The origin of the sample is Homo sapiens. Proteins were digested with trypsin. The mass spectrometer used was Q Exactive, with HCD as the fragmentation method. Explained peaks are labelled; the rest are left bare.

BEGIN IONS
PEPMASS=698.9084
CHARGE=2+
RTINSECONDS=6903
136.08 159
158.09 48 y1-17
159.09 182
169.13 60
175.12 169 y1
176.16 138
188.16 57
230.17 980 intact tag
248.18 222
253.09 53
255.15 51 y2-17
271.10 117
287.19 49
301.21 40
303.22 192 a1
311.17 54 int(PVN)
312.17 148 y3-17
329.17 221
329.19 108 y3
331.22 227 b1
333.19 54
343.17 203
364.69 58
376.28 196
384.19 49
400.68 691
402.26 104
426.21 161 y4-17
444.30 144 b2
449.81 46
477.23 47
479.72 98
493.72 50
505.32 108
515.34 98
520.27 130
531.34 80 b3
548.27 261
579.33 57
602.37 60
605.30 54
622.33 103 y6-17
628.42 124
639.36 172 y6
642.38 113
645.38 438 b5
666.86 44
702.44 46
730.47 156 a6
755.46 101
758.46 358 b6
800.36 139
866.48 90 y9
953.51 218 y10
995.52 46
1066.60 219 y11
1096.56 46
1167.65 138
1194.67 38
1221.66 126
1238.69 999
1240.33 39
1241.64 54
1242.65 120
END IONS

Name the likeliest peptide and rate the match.
[TMT6plex]-TLSGGIPVNGPR
Confidence: very strong, 99%
Likely also present: [TMT6plex]-ATILYGSETGR (2+, m/z 698.88): 333.19 [y3], 402.26 [b2], 515.34 [b3], 628.42 [b4], 995.52 [y9], 1096.56 [y10]